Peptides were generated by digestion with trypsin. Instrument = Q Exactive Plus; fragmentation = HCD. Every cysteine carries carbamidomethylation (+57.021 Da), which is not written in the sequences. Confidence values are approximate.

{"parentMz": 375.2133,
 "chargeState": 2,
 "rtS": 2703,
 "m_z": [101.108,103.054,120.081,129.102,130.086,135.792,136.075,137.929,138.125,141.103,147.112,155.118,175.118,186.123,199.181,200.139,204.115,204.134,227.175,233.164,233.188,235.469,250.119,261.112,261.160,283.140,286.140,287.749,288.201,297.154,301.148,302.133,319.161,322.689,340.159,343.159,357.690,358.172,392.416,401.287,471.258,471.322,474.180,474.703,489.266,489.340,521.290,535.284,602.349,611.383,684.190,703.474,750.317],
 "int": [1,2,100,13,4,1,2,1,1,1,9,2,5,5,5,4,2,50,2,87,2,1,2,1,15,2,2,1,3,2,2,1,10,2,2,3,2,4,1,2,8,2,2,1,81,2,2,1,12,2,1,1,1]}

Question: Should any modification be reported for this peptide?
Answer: Negative.

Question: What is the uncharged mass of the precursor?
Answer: 748.412 Da [(m/z − 1.00728) × 2].

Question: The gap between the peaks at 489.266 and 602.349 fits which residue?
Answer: The observed gap, 113.083, agrees with the residue mass of leucine or isoleucine (L/I), 113.084.

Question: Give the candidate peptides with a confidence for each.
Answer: FIIGDGK [0.98]

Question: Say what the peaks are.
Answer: Imm-K = 101.108, Imm-F = 120.081, y1-H2O = 129.102, y1-NH3 = 130.086, y1 = 147.112, y2-H2O = 186.123, internal II-CO = 199.181, y2 = 204.134, internal II = 227.175, a2 = 233.164, b2 = 261.160, internal IGD = 286.140, y3-H2O = 301.148, y3-NH3 = 302.133, y3 = 319.161, internal IGDG = 343.159, y4-H2O = 358.172, y5-H2O = 471.258, y5 = 489.266, y6 = 602.349

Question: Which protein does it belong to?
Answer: Reticulon-like protein (AXG93_2727s1290, A0A176VCV6), residues 210 to 216.

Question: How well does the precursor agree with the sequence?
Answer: The mass error is +0.1 ppm, as the calculated m/z is 375.2132.

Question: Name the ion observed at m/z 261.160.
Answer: You are looking at b2 at m/z 261.160, which corresponds to the first 2 residues (FI), charge 1+.

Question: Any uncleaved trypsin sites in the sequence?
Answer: No site was missed.